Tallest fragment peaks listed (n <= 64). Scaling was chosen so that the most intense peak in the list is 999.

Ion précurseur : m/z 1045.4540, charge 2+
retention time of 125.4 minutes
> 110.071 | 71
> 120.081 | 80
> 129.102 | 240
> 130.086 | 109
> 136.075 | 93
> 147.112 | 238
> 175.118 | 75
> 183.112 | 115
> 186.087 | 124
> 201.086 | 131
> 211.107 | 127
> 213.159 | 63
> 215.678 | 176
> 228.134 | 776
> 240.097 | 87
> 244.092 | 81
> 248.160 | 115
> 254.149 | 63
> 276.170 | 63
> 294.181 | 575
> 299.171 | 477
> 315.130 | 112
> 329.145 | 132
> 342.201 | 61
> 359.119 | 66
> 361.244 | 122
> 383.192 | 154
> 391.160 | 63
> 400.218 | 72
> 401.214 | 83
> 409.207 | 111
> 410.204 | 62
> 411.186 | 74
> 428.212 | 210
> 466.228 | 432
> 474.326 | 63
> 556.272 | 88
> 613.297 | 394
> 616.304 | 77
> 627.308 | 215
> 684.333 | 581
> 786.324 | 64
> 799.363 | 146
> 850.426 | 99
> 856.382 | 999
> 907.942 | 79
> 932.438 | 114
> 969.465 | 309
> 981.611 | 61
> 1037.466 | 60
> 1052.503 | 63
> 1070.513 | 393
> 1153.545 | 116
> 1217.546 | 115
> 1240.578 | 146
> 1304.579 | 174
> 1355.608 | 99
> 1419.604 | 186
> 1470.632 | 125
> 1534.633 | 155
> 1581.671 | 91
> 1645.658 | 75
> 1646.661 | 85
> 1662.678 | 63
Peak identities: y1 +K 147.112; y2 +F 294.181; y3 +D 409.207; y4 +G 466.228; y5 +F 613.297; y6 +A 684.333; y7 +D 799.363; y8 +G 856.382; y9 +L 969.465; y10 +T 1070.513; y11 +M(+15.99) 1217.546; y12 +S 1304.579; y13 +D 1419.604; y14 +D 1534.633; y15 +Q 1662.678; b2 +LN 228.134; b3 +A 299.171; b4 +E 428.212; b5 +Q 556.272; b7 +DD 786.324; y1-H2O 129.102; y1-NH3 130.086; y2-H2O 276.170; y10-H2O 1052.503; y11-CH4SO 1153.545; y12-CH4SO 1240.578; y13-CH4SO 1355.608; y14-CH4SO 1470.632; y15-NH3 1645.658; b2-NH3 211.107; b4-H2O 410.204; b4-NH3 411.186; a4 400.218; int(NA) 186.087; int(AE) 201.086; int(QD) 244.092; int(NAE) 315.130; int(AEQ) 329.145; int(QDD) 359.119; int(GDAF) 391.160; Imm-F 120.081; y15-NH3 isotope 1646.661
Likeliest peptide: LNAEQDDSM(+15.99)TLGDAFGDFK [99%]
PTMs: oxidation on M9; Chemical formula: C88H132N22O35S; Backbone bonds with an ion: 17 of 18; Order taken from the database: L1-N2

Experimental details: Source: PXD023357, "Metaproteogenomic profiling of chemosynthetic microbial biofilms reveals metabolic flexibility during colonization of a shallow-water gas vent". Sample conditions: organism: microbial mat metagenome (Epsilon- and Gammaproteobacteria); material: filamentous microbial biofilm; setting: shallow-water marine gas vent, about 3 m depth; extract: total protein, Laemmli buffer and urea, in-gel trypsin digest; method: label-free nanoLC-MS/MS, C18, Q Exactive HF, data-dependent acquisition. The protease here was trypsin.